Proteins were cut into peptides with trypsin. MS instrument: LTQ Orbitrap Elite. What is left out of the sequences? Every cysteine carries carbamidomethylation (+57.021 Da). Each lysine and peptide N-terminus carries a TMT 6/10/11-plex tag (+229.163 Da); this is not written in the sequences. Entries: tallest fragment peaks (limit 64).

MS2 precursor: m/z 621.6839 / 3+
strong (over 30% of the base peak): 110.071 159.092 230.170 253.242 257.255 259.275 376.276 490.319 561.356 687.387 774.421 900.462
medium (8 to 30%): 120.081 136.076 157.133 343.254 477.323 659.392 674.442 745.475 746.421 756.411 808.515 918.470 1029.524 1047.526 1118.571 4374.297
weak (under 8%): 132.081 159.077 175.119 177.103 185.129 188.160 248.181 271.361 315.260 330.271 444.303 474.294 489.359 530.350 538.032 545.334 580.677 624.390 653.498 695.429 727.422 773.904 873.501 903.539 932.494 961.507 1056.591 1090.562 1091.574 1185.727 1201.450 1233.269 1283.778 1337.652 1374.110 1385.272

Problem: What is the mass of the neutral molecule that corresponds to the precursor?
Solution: 1862.030 Da [(m/z − 1.00728) × 3].

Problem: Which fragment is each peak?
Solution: 376.276 is y1; 490.319 is y2; 561.356 is y3; 674.442 is y4; 745.475 is y5; 903.539 is y7; 343.254 is b1; 444.303 is b2; 687.387 is b5; 774.421 is b6; 1047.526 is b8; 1118.571 is b9; 756.411 is b6-H2O; 1029.524 is b8-H2O; 315.260 is a1; 659.392 is a5; 746.421 is a6; 159.092 is imm(W); 230.170 is cleaved tag

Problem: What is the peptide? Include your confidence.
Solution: ITGGESWSAALANK
Estimated confidence: secure, 99%